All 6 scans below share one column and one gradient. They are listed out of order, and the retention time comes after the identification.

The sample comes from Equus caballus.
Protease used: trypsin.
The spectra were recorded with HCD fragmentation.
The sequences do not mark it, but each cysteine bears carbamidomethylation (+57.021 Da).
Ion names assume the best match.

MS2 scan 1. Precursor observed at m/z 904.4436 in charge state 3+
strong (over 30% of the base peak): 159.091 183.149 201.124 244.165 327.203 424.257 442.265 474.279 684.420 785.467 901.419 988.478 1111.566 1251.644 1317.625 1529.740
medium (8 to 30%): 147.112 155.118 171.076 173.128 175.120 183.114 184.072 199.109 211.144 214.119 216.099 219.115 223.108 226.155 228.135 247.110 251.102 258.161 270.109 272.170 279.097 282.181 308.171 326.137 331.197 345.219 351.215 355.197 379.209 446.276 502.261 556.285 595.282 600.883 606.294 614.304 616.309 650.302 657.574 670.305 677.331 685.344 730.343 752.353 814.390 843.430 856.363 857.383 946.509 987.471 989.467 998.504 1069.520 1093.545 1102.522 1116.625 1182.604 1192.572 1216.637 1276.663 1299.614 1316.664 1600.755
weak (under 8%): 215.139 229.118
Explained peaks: {"147.112": "y1 +K", "244.165": "y2 +P", "345.219": "y3 +T", "442.265": "y4 +P", "614.304": "y6 +GD", "685.344": "y7 +A", "814.390": "y8 +E", "901.419": "y9 +S", "1111.566": "y11 +PI", "556.285": "y11^2+", "1182.604": "y12 +A", "474.279": "b4", "684.420": "b6 +PI", "785.467": "b7 +T", "1251.644": "b11", "1529.740": "b13 +YD", "1600.755": "b14 +A", "226.155": "y2-18", "327.203": "y3-18", "424.257": "y4-18", "1093.545": "y11-18", "1069.520": "b20-17^2+", "173.128": "int(IS-28)", "183.114": "int(IS-18)", "183.149": "int(LP-28)", "199.109": "int(PT)", "201.124": "int(IS)", "211.144": "int(LP)", "215.139": "int(IT)", "223.108": "int(SY-28)", "251.102": "int(SY)", "270.109": "int(GDP)", "279.097": "int(YD)", "282.181": "int(API)"}
Best hit: GRFLPITTSYDYDAPISEAGDPTPK
Confidence: 99%
Retention time: 81.1 min

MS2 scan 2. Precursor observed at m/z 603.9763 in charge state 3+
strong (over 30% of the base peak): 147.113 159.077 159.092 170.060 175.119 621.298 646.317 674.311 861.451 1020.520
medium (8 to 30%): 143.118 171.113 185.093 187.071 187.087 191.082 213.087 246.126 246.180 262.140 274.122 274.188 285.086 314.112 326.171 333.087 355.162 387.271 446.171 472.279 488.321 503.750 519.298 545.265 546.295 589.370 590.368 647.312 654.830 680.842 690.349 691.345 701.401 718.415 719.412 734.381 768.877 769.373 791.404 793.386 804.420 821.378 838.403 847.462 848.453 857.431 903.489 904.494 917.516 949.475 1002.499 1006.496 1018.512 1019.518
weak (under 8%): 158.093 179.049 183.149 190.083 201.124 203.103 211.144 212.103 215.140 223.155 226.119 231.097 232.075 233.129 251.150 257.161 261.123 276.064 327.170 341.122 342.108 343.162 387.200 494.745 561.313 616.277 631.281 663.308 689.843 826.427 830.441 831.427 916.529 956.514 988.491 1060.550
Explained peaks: {"147.113": "y1 +K", "246.180": "y2 +V", "519.298": "y4 +CL", "691.345": "y6 +GD", "861.451": "y8 +GL", "826.427": "y14^2+", "159.077": "b2 +SA", "545.265": "b5 +TER", "674.311": "b6 +E", "821.378": "b7 +F", "949.475": "b8 +K", "1006.496": "b9 +G", "503.750": "b9^2+", "646.317": "b12^2+ +LGD", "988.491": "b9-18", "494.745": "b9-18^2+", "793.386": "a7", "333.087": "int(GDC)", "343.162": "int(GLGD)", "387.200": "int(TER)", "446.171": "int(LGDC)", "561.313": "int(REFK)"}
Best hit: SATEREFKGLGDCLVK
Confidence: 99%
Retention time: 50.8 min

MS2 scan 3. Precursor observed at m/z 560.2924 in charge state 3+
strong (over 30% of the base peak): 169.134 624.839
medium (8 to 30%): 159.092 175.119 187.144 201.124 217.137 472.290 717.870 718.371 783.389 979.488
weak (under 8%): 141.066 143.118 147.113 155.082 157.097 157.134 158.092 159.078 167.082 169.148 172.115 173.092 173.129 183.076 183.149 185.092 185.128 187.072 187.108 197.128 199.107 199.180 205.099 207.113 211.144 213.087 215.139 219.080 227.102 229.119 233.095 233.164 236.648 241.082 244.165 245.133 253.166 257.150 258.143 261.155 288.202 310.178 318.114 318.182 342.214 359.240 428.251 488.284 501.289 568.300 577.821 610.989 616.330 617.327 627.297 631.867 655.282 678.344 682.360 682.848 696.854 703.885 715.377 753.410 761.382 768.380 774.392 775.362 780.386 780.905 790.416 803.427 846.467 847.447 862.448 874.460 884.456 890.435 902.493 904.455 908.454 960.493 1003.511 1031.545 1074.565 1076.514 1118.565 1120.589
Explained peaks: {"175.119": "y1 +R", "359.240": "y3 +LA", "488.284": "y4 +E", "617.327": "y5 +E", "780.386": "y6 +Y", "908.454": "y7 +Q", "979.488": "y8 +A", "568.300": "y9^2+ +R", "624.839": "y10^2+ +I", "682.360": "y11^2+ +D", "717.870": "y12^2+ +A", "783.389": "y13^2+ +M", "245.133": "b2 +IM", "158.092": "y1-17", "342.214": "y3-17", "890.435": "y7-18", "1118.565": "y9-17", "616.330": "y10-17^2+", "774.392": "y13-18^2+", "753.410": "b7-18", "217.137": "a2", "157.134": "int(LA-28)", "159.078": "int(AD-28)", "185.128": "int(LA)", "187.072": "int(AD)", "201.124": "int(DI-28)", "229.119": "int(DI)", "318.114": "int(MAD)", "718.371": "y12^2+ iso1"}
Best hit: IMADIRAQYEELAR
Confidence: 99%
Retention time: 66.5 min

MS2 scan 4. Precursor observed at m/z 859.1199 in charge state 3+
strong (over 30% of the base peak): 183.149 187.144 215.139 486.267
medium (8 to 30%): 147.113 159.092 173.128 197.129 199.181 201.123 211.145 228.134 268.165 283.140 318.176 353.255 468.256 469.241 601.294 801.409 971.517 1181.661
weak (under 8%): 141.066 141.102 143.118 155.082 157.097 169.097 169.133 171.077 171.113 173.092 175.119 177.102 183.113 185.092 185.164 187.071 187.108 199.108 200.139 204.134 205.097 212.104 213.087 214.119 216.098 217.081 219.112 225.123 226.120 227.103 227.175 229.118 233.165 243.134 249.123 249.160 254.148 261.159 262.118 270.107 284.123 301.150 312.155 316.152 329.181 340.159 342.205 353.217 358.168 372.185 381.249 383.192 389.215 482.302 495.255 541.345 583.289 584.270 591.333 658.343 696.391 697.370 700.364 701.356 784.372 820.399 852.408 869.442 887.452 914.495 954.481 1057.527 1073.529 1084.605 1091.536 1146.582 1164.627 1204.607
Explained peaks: {"147.113": "y1 +K", "204.134": "y2 +G", "318.176": "y3 +N", "389.215": "y4 +A", "486.267": "y5 +P", "601.294": "y6 +D", "301.150": "y6^2+", "700.364": "y7 +V", "801.409": "y8 +T", "914.495": "y9 +I", "971.517": "y10 +G", "1084.605": "y11 +I", "1181.661": "y12 +P", "591.333": "y12^2+", "215.139": "b2 +TL", "658.343": "b6", "887.452": "b9 +GTA", "1091.536": "b11 +FG", "187.108": "y2-17", "372.185": "y4-17", "469.241": "y5-17", "583.289": "y6-18", "584.270": "y6-17", "954.481": "y10-17", "1164.627": "y12-17", "197.129": "b2-18", "869.442": "b9-18", "1073.529": "b11-18", "187.144": "a2", "141.102": "int(PA-28)", "143.118": "int(IG-28)", "155.082": "int(TA-18)", "157.097": "int(GV)", "169.097": "int(PA)", "171.113": "int(IG)", "173.092": "int(TA)", "173.128": "int(TV-28)", "177.102": "int(FG-28)", "183.113": "int(TV-18)", "183.149": "int(PI-28)", "185.092": "int(DP-28)", "199.181": "int(LI-28)", "201.123": "int(TV)", "205.097": "int(FG)", "211.145": "int(PI)", "213.087": "int(DP)", "214.119": "int(GVG)", "216.098": "int(TN)", "219.112": "int(AF)", "227.175": "int(LI)", "268.165": "int(PIG)", "283.140": "int(PAN)", "284.123": "int(DPA)", "312.155": "int(VDP)", "316.152": "int(TVD)", "329.181": "int(ITN)", "340.159": "int(PANG)", "381.249": "int(PIGI)", "383.192": "int(VDPA)"}
Best hit: TLITNDGTAFGVGFPIGITVDPANGK
Confidence: 99%
Retention time: 100.2 min

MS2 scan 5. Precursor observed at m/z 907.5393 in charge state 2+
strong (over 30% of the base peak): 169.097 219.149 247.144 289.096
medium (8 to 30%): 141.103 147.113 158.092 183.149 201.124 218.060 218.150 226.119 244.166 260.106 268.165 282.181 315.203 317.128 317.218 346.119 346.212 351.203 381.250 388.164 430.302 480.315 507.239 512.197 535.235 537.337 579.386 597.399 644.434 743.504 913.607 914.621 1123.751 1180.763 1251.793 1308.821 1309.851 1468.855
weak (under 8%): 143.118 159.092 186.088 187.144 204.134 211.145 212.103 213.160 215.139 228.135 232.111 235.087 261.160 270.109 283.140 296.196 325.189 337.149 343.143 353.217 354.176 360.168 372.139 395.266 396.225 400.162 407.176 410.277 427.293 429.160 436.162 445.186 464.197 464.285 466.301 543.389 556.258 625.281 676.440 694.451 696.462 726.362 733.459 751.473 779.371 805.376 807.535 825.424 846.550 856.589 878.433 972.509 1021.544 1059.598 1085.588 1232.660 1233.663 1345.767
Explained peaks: {"147.113": "y1 +K", "218.150": "y2 +A", "317.218": "y3 +V", "430.302": "y4 +L", "543.389": "y5 +L", "644.434": "y6 +T", "743.504": "y7 +V", "856.589": "y8 +L", "913.607": "y9 +G", "1123.751": "y11 +PI", "1180.763": "y12 +G", "1251.793": "y13 +A", "1308.821": "y14 +G", "1468.855": "y15 +C", "247.144": "b2 +VF", "346.212": "b3 +V", "201.124": "y2-17", "219.149": "a2", "186.088": "int(GAG)", "226.119": "int(AGP)", "268.165": "int(GPI)", "283.140": "int(GAGP)", "289.096": "int(CGA)", "317.128": "int(VCG)", "325.189": "int(GPIG)", "346.119": "int(CGAG)", "381.250": "int(PIGL)", "388.164": "int(VCGA)", "407.176": "int(FVC)", "427.293": "int(LVTL)", "464.197": "int(FVCG)", "480.315": "int(PIGLV)"}
Best hit: VFVCGAGPIGLVTLLVAK
Confidence: 90%
Retention time: 103.1 min

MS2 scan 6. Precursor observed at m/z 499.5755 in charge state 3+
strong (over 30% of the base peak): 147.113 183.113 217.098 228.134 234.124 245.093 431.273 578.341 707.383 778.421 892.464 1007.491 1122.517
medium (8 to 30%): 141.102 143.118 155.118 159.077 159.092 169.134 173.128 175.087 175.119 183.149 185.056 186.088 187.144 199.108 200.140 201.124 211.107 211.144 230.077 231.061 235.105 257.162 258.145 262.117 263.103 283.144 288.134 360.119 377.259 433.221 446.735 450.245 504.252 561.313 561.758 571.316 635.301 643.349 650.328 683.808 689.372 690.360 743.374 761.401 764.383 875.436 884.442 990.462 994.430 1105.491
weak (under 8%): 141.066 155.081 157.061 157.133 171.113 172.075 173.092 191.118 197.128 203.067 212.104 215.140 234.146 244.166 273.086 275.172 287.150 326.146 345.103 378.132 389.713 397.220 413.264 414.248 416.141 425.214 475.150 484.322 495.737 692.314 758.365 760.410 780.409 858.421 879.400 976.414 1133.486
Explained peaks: {"147.113": "y1 +K", "275.172": "y2 +Q", "431.273": "y3 +R", "578.341": "y4 +F", "707.383": "y5 +E", "778.421": "y6 +A", "389.713": "y6^2+", "892.464": "y7 +N", "446.735": "y7^2+", "1007.491": "y8 +D", "504.252": "y8^2+", "1122.517": "y9 +D", "561.758": "y9^2+", "635.301": "y10^2+ +F", "692.314": "y11^2+ +N", "228.134": "b2 +IN", "257.162": "y2-18", "258.145": "y2-17", "413.264": "y3-18", "414.248": "y3-17", "561.313": "y4-17", "689.372": "y5-18", "690.360": "y5-17", "760.410": "y6-18", "761.401": "y6-17", "875.436": "y7-17", "990.462": "y8-17", "495.737": "y8-17^2+", "1105.491": "y9-17", "683.808": "y11-17^2+", "211.107": "b2-17", "200.140": "a2", "186.088": "int(NA)", "203.067": "int(DD-28)", "230.077": "int(DN)", "231.061": "int(DD)", "234.124": "int(NF-28)", "262.117": "int(NF)", "263.103": "int(FD)", "345.103": "int(DDN)", "378.132": "int(FDD)", "416.141": "int(DDNA)", "433.221": "int(EFR)"}
Best hit: INFDDNAEFRQK
Confidence: 99%
Retention time: 46.3 min